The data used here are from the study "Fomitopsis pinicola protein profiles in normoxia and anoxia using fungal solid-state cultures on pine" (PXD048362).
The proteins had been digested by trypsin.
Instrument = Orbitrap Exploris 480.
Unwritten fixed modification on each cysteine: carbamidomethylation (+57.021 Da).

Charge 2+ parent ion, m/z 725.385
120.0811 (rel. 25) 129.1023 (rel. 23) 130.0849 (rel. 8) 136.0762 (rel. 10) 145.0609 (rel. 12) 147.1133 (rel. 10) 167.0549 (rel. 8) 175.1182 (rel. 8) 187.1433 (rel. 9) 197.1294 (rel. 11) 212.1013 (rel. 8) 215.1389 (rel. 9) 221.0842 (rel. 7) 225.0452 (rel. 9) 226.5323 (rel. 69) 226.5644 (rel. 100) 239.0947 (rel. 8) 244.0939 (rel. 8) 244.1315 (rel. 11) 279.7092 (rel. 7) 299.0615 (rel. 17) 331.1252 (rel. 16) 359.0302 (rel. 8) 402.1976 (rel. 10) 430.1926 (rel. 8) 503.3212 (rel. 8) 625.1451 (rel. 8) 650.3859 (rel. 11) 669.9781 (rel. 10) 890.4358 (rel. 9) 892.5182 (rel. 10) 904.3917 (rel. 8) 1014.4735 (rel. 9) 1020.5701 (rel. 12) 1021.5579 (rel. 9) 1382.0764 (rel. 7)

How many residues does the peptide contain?
Number of residues: 14.

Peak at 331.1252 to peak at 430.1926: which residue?
The difference is 99.0674, which corresponds to valine (V), residue mass 99.0684.

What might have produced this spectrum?
SGEGVQEIFTAIAK
Probability correct: 99%

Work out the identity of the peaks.
120.0811: imm. F
129.1023: y1-H2O
130.0849: y1-NH3
145.0609: b2
147.1133: y1
244.0939: GEG internal
331.1252: b4
402.1976: a5
430.1926: b5
503.3212: y5
650.3859: y6
892.5182: y8
1020.5701: y9

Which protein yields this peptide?
GTP-binding protein RAB5 (DAEQUDRAFT_722586, A0A165T5E9, Daedalea quercina), residues 153 to 166; number of other genes with the same peptide: 1.

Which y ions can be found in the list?
y1, y5, y6, y8 and y9.

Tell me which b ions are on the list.
b2, b4 and b5.

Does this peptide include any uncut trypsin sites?
No.